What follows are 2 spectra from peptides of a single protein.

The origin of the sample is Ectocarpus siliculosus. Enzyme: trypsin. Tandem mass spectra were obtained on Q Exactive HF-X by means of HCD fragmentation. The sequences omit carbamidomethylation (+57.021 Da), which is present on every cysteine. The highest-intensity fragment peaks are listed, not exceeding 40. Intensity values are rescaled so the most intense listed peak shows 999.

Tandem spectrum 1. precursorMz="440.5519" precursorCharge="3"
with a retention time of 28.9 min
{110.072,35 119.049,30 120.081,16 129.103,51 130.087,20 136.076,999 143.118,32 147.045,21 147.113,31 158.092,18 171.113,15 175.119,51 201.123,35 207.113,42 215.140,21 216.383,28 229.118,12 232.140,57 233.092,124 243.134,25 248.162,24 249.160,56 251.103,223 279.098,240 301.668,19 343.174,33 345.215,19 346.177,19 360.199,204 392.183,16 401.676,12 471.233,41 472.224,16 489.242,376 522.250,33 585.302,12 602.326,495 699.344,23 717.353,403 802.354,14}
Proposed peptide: YLAGLCHQETK
Confidence in the match: very strong
Fragment ions:
{110.072,35(H immonium) 119.049,30(n/a) 120.081,16(n/a) 129.103,51(y1-H2O) 130.087,20(y1-NH3) 136.076,999(Y immonium) 143.118,32(n/a) 147.045,21(n/a) 147.113,31(y1) 158.092,18(n/a) 171.113,15(n/a) 175.119,51(n/a) 201.123,35(n/a) 207.113,42(n/a) 215.140,21(n/a) 216.383,28(n/a) 229.118,12(n/a) 232.140,57(n/a) 233.092,124(n/a) 243.134,25(n/a) 248.162,24(y2) 249.160,56(a2) 251.103,223(n/a) 279.098,240(n/a) 301.668,19(n/a) 343.174,33(n/a) 345.215,19(n/a) 346.177,19(n/a) 360.199,204(n/a) 392.183,16(n/a) 401.676,12(y6++) 471.233,41(n/a) 472.224,16(b8++) 489.242,376(n/a) 522.250,33(y9++) 585.302,12(n/a) 602.326,495(n/a) 699.344,23(n/a) 717.353,403(n/a) 802.354,14(y6)}
Apparently also in the isolation window: YDIEQGR/2 at m/z 440.71, with 175.119 y1, 232.140 y2, 279.098 b2, 360.199 y3, 392.183 b3, 489.242 y4, 602.326 y5, 717.353 y6

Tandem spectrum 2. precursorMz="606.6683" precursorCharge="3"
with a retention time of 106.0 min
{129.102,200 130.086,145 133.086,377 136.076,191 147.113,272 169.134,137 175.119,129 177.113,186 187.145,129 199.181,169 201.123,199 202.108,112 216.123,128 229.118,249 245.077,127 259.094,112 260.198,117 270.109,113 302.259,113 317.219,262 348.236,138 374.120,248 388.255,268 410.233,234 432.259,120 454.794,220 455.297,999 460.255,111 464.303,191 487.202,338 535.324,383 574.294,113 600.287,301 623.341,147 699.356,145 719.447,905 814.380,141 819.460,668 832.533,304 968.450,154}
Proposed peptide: LDEEIVDATLLAFAGLK
Confidence in the match: very strong
Fragment ions:
{129.102,200(y1-H2O) 130.086,145(y1-NH3) 133.086,377(n/a) 136.076,191(n/a) 147.113,272(y1) 169.134,137(n/a) 175.119,129(n/a) 177.113,186(n/a) 187.145,129(n/a) 199.181,169(n/a) 201.123,199(a2) 202.108,112(n/a) 216.123,128(n/a) 229.118,249(b2) 245.077,127(int(DE)) 259.094,112(int(EE)) 260.198,117(y2) 270.109,113(n/a) 302.259,113(n/a) 317.219,262(y3) 348.236,138(n/a) 374.120,248(int(DEE)) 388.255,268(y4) 410.233,234(n/a) 432.259,120(n/a) 454.794,220(n/a) 455.297,999(n/a) 460.255,111(n/a) 464.303,191(n/a) 487.202,338(b4) 535.324,383(y5) 574.294,113(n/a) 600.287,301(b5) 623.341,147(n/a) 699.356,145(b6) 719.447,905(y7) 814.380,141(b7) 819.460,668(n/a) 832.533,304(y8) 968.450,154(b9-H2O)}

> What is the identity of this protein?
hydroxymethylbilane synthase (PBGD, D7FMY2).

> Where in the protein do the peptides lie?
LDEEIVDATLLAFAGLK (216-232), YLAGLCHQETK (272-282).

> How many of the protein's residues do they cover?
28 of 373 residues covered (8%).